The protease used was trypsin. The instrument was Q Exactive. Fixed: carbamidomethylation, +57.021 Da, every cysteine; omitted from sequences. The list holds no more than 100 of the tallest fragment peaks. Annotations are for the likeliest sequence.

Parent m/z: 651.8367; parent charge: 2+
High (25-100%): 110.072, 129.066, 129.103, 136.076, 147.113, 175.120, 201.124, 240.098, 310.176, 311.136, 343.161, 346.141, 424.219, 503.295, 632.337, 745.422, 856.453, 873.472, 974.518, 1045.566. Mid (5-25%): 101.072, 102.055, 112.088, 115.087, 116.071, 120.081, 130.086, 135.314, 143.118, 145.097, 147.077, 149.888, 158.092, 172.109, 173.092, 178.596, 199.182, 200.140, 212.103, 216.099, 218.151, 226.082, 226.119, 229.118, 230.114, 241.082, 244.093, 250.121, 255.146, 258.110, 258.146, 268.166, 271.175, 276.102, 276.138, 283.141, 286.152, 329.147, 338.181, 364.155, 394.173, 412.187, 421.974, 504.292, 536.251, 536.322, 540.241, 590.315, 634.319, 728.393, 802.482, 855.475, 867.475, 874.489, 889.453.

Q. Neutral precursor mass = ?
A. M = (m/z − 1.00728) × 2 = 1301.659 Da.

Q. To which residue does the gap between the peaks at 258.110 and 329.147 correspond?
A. Taking the difference yields 71.037, in agreement with alanine (A), residue mass 71.037.

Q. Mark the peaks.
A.
- Q immonium, 101.072
- a1, 102.055
- R-NH3 immonium, 112.088
- int AT-CO, 145.097
- y1-NH3, 158.092
- int AT, 173.092
- y1, 175.120
- int SL, 201.124
- a2, 230.114
- b2-H2O, 240.098
- b2-NH3, 241.082
- b2, 258.110
- y2-NH3, 286.152
- b3-H2O, 311.136
- b3, 329.147
- b4-H2O, 412.187
- y4, 503.295
- b5-H2O, 540.241
- y5, 632.337
- y6-NH3, 728.393
- y6, 745.422
- y7-H2O, 855.475
- y7-NH3, 856.453
- y7, 873.472
- y8, 974.518
- y9, 1045.566

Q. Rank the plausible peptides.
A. EQATQLESLQR
Assignment confidence: 0.99

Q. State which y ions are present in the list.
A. y1, y4, y5, y6, y7, y8 and y9.

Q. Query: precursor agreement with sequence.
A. The m/z should be 651.8360 in theory, so the error is +1.0 ppm.